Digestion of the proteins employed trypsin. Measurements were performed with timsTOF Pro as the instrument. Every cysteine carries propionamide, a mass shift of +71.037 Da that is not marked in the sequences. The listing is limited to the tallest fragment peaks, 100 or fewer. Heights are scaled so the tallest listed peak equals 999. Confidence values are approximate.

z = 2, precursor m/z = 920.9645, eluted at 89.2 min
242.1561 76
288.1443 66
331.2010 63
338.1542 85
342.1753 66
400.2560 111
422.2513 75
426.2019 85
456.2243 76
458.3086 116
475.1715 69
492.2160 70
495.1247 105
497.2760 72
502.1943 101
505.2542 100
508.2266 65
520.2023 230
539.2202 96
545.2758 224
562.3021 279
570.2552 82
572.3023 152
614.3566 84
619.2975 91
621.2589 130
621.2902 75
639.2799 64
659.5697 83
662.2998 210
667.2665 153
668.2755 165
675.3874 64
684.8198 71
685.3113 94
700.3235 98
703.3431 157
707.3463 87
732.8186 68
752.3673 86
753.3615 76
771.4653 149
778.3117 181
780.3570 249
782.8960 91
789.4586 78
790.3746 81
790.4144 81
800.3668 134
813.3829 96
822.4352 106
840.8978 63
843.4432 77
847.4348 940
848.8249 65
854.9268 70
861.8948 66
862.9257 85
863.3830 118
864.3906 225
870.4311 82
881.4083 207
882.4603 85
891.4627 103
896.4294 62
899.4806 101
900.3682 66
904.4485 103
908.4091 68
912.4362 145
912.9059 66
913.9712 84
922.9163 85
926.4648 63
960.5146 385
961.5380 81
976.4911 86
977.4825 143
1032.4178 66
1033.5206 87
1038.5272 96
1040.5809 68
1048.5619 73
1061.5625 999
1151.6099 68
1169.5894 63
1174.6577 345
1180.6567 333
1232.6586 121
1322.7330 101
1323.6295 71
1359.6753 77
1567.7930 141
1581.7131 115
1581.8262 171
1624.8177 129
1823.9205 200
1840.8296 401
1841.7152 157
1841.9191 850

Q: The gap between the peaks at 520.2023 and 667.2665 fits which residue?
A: gap=147.0642; residue=phenylalanine (F); residue mass=147.0684

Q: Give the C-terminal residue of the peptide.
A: Lysine, i.e. K.

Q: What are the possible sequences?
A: FEQDFLTIGDLQLCK
Reliability: very high

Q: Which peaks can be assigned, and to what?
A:
- b4-18, 502.19
- b4, 520.20
- y4-17, 545.28
- y4, 562.30
- a5, 639.28
- b5, 667.27
- y5, 675.39
- a6, 752.37
- b6, 780.36
- y13^2, 782.90
- y6, 790.41
- y7, 847.43
- b7-18, 863.38
- b7-17, 864.39
- b7, 881.41
- p-17^2, 912.44
- y8, 960.51
- b8-18, 976.49
- y9, 1061.56
- y10, 1174.66